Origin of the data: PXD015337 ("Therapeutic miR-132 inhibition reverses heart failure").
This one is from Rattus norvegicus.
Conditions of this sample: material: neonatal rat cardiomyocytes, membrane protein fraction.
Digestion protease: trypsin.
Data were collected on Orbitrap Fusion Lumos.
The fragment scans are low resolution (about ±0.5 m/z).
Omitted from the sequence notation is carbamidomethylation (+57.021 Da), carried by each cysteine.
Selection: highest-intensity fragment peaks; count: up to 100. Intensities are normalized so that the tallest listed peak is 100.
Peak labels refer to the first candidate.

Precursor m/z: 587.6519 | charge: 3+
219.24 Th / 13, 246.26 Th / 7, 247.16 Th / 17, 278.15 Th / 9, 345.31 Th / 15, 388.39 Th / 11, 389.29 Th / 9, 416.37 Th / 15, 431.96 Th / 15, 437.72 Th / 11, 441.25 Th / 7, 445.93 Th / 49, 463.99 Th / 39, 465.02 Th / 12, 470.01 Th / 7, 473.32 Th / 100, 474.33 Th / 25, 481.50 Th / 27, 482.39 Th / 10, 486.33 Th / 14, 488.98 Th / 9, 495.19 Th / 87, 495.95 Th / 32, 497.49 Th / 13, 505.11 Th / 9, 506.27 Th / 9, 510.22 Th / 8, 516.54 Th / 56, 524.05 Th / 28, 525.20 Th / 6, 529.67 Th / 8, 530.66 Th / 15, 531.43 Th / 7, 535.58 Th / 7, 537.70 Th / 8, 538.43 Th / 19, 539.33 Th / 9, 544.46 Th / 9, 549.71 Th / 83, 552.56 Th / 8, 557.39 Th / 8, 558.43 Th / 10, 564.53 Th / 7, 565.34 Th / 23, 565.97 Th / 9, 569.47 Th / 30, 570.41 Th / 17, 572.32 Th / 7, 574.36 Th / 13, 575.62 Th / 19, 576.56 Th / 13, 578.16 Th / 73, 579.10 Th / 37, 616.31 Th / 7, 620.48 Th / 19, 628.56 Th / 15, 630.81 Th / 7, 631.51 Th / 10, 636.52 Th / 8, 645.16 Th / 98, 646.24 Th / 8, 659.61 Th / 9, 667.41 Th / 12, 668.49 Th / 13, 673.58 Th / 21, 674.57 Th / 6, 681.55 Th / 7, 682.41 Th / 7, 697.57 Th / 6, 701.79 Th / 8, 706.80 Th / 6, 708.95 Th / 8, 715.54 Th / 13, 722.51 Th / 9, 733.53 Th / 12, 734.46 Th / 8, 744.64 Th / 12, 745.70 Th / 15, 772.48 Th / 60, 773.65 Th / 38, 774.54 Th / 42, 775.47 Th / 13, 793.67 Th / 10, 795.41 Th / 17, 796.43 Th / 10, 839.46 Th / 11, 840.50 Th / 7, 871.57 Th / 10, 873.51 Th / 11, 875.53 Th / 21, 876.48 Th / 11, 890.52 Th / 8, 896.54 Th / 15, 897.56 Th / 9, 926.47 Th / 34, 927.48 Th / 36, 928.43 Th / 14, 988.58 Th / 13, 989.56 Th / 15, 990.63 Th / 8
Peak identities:
345.31: y3 +AVR
416.37: y4 +A
473.32: y5 +G
715.54: y7 +EL
772.48: y8 +G
871.57: y9 +V
628.56: y12++ +RDL
745.70: y14++ +PH
516.54: y15+++ +G
890.52: b8
445.93: b8++
989.56: b9 +V
495.19: b9++
645.16: b12++ +GEL
673.58: b13++ +G
708.95: b14++ +A
744.64: b15++ +A
474.33: y5 M+1
773.65: y8 M+1
990.63: b9 M+1
Call: DVGPHRDLVGELGAAVR
Match confidence: 99%
Lower-ranked matches: none close
Mods: none
Formula: C75H125N25O24
Calculated monoisotopic mass: 1759.9329 Da
Precursor error: +0.5 ppm
Bonds covered: 10 of 16
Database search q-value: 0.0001
Species: Rattus norvegicus
Residues whose order the peaks leave open: D1-V2, P4-H5, R6-L8, E11-L12, V16-R17